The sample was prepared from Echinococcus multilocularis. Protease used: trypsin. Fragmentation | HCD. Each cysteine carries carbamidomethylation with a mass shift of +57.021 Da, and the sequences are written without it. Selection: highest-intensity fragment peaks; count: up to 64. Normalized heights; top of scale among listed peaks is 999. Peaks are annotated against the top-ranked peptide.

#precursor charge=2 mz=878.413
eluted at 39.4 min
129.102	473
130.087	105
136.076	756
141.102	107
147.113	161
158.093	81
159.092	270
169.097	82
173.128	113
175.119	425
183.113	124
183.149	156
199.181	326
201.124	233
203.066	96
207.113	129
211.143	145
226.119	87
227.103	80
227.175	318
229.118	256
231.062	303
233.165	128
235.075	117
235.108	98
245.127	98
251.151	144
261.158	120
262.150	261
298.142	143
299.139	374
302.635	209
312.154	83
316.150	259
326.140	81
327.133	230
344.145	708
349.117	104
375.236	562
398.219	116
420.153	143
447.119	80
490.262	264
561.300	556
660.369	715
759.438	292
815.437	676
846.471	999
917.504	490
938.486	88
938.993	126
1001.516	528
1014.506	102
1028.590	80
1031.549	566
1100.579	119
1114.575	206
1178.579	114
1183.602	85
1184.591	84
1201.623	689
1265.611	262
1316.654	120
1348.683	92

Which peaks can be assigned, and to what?
175.119: y(1)+
262.150: y(2)+
375.236: y(3)+
490.262: y(4)+
561.300: y(5)+
660.369: y(6)+
759.438: y(7)+
846.471: y(8)+
917.504: y(9)+
1031.549: y(10)+
1178.579: y(11)+
1265.611: y(12)+
231.062: b(2)+
344.145: b(3)+
158.093: y(1)-NH3+
245.127: y(2)-NH3+
1201.623: y(12)-CH4SO+
1348.683: y(13)-CH4SO+
203.066: a(2)+
316.150: a(3)+
173.128: int LS-CO
183.113: int LS-H2O
201.124: int LS
207.113: int FS-CO
229.118: int DL
233.165: int LF-CO
235.075: int SM[Oxidation]
235.108: int FS
261.158: int LF
349.117: int SM[Oxidation]N
420.153: int SM[Oxidation]NA

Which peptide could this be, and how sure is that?
DDLFSM[Oxidation]NASVVADLSR
Reliability: 99%
Probable second peptide in the scan: YYLDTVWPSINTQR (2+, m/z 878.44): b(2)+ 327.133, y(7)+ 815.437, y(8)+ 1001.516, y(9)+ 1100.579, y(11)+ 1316.654